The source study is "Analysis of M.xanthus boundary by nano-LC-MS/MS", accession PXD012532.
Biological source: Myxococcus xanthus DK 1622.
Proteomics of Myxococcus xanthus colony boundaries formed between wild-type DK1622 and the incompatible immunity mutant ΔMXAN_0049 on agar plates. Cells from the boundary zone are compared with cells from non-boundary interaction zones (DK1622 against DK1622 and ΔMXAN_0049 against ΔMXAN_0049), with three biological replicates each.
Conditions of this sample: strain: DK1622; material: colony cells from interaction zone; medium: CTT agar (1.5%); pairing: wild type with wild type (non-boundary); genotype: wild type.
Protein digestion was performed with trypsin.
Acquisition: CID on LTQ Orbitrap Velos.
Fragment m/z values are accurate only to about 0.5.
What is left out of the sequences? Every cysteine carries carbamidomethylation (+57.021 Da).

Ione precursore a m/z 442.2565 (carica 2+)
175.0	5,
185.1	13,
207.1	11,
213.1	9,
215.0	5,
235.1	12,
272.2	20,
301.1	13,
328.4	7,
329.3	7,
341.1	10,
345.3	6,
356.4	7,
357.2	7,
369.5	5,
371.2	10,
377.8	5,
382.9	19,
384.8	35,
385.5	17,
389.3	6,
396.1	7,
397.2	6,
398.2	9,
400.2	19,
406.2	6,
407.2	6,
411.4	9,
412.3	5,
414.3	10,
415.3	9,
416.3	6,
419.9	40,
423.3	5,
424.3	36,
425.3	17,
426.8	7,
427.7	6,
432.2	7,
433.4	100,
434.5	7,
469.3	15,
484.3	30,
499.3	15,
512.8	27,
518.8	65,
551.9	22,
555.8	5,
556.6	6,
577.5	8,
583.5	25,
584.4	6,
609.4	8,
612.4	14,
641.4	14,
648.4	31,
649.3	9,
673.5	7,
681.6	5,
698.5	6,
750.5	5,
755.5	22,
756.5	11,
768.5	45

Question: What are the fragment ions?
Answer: y2 = 272.2 | b3 = 301.1 | y6^2 = 356.4 | y7^2 or b7^2 = 384.8 | b4 = 400.2 | precursor-H2O^2 = 433.4 | y4 = 484.3 | b5 = 499.3 | y5 = 583.5 | b6 = 612.4 | y7 = 768.5

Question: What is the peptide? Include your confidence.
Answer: DGQVVIRP, 98%

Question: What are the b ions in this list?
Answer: b3, b4, b5 and b6.

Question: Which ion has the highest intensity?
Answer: m/z 433.4 represents precursor-H2O^2, namely the whole peptide after loss of water.